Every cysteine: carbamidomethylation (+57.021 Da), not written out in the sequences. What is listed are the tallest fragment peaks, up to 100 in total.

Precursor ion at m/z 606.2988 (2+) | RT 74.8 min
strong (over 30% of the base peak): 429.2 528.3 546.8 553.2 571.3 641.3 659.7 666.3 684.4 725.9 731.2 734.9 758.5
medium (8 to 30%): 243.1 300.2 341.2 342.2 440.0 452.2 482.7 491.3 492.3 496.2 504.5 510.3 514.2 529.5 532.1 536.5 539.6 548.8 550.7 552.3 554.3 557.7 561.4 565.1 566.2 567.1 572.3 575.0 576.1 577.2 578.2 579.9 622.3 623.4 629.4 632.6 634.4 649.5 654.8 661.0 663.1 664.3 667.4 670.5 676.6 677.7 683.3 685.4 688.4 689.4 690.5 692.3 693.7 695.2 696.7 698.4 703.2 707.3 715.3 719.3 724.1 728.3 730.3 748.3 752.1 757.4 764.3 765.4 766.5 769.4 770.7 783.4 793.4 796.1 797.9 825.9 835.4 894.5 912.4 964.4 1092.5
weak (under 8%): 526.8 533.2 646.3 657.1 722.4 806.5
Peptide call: DALEVIGHEQT 99%
Elemental formula: C51H82N14O20 | Calculated mass: 1210.5830 Da | Error: +0.1 ppm | Bond coverage: 8 of 10 | Protein: Acetyl-CoA carboxylase (cut6, P78820) | Residues the ladder does not order: D1-L3
Ions assigned: 300.2 = b3 | 429.2 = b4 | 496.2 = y4-H2O | 514.2 = y4 | 528.3 = b5 | 529.5 = b5 iso1 | 546.8 = b10 2+ | 571.3 = y5 | 572.3 = y5 iso1 | 641.3 = b6 | 684.4 = y6 | 685.4 = y6 iso1 | 698.4 = b7 | 765.4 = y7-H2O | 766.5 = y7-H2O iso1 | 783.4 = y7 | 835.4 = b8 | 912.4 = y8 | 964.4 = b9 | 1092.5 = b10

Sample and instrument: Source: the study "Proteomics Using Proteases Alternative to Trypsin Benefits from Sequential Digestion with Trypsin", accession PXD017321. Species sampled: Schizosaccharomyces pombe OY26. Spectra were acquired by CID fragmentation; the instrument was LTQ Orbitrap Elite. Fragment tolerance: 0.5 m/z.